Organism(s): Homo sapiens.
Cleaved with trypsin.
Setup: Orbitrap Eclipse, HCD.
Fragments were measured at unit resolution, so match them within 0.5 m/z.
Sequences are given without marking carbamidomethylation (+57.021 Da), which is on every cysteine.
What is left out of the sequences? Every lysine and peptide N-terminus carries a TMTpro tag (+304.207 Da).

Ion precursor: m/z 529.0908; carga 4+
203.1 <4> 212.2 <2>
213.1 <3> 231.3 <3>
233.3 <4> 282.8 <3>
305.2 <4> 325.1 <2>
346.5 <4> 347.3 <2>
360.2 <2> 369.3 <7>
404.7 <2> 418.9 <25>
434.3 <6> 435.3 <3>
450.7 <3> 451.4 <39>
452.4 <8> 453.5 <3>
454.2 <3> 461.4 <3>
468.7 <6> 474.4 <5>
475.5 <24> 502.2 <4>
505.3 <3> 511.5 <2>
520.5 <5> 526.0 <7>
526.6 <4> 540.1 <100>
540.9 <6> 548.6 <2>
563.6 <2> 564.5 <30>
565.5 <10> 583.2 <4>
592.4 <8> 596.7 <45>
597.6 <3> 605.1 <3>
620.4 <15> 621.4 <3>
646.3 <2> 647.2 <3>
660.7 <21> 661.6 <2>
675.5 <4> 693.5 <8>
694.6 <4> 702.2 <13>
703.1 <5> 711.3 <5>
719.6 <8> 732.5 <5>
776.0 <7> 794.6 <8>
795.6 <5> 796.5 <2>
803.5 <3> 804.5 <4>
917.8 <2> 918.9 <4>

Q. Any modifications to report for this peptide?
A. None to report.

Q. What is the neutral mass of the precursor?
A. From (m/z − 1.00728) × 4 we get 2112.334 Da.

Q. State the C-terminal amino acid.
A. Lysine (K)

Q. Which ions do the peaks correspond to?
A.
y1 451.4
y2 564.5
y3 693.5
y4 794.6
b2++ 418.9
b3++ 475.5
b4++ 540.1
b5++ 596.7
b6++ 660.7
b7-H2O++ 702.2
y1 M+1 452.4
y2 M+1 565.5
y3 M+1 694.6
y4 M+1 795.6

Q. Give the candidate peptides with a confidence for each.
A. KVLELQTELK
Chance of being right: 99%

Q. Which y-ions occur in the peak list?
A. y1, y2, y3 and y4.

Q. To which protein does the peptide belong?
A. Protein bicaudal D homolog 2 (BICD2, Q8TD16), residues 117 to 126.

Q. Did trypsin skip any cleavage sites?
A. The peptide has 1, after K1.